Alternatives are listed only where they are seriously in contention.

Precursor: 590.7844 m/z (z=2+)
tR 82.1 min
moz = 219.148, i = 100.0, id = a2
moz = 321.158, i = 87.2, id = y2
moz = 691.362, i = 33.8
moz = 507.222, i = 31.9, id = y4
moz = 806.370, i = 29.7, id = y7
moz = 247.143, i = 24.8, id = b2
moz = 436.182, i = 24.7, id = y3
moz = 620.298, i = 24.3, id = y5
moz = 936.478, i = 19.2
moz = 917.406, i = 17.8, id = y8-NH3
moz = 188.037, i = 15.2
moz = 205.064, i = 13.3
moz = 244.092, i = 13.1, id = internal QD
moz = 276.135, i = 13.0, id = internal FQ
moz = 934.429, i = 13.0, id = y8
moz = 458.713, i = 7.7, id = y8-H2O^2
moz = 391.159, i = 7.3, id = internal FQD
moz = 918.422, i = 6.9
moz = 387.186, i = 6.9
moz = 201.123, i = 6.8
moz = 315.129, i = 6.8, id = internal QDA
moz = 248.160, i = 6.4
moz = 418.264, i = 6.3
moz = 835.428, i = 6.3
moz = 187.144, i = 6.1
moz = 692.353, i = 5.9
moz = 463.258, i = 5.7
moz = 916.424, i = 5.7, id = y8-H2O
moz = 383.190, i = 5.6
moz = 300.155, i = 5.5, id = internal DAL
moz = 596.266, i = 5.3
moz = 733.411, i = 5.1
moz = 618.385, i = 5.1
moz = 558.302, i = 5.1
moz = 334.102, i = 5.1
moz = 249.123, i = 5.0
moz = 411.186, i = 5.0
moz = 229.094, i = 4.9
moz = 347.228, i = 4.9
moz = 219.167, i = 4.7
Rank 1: VFQDALADC[+71.0371]K, 75%
Neutral mass: 1179.554 Da

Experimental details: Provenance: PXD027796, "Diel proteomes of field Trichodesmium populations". Recorded for this sample: organism: Trichodesmium; material: colonies of mixed morphology; setting: open ocean surface, subtropical Atlantic; extract: SDS protein extract, tryptic digest. The peptides result from digestion with trypsin. MS used: Q Exactive HF.